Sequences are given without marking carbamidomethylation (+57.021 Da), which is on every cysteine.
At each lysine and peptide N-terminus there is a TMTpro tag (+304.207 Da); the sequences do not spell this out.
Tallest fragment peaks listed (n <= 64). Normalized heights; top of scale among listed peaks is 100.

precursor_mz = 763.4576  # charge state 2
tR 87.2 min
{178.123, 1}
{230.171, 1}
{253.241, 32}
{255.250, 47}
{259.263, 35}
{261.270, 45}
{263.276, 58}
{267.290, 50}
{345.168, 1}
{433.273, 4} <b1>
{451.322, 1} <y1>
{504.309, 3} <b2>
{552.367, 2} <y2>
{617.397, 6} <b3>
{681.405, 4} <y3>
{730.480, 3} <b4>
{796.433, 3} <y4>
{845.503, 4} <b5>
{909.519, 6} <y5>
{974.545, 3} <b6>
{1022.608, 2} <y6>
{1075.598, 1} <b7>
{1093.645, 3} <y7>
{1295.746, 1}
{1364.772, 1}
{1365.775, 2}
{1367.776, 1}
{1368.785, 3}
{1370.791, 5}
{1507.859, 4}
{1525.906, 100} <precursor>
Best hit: QAILDETK - 90%
Modifications: only the fixed ones | Molecular formula: C55[13C]14H118N12[15N]4O21 | Monoisotopic mass: 1524.9009 Da | Matched intensity: 33% | Backbone bonds with an ion: 7 of 7 | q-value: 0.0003 | Protein: Annexin (Anxa1, G3I5L3) | Position in protein: 325-332 | Taxon: Cricetulus griseus | Order not fixed by the main ion series: none

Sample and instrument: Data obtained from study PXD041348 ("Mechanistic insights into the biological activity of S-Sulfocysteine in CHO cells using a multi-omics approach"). Derived from Cricetulus griseus. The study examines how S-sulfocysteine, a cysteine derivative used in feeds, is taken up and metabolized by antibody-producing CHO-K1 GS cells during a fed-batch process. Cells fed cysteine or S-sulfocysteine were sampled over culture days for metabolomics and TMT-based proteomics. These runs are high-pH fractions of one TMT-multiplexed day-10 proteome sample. Cell pellets lysed in RIPA, reduced/alkylated, on-bead trypsin digestion (KingFisher), TMTpro 16plex labeling, mixed, high-pH reversed-phase fractionation; nanoLC on Aurora C18 column with timsTOF Pro in DDA-PASEF positive mode. Recorded for this sample: run type: fraction series; strain: CHO-K1 GS; material: cells; extract: tryptic peptides, high pH reversed-phase fraction; fraction: fraction 2. The proteins underwent trypsin digestion. The experiment used timsTOF Pro as its mass spectrometer.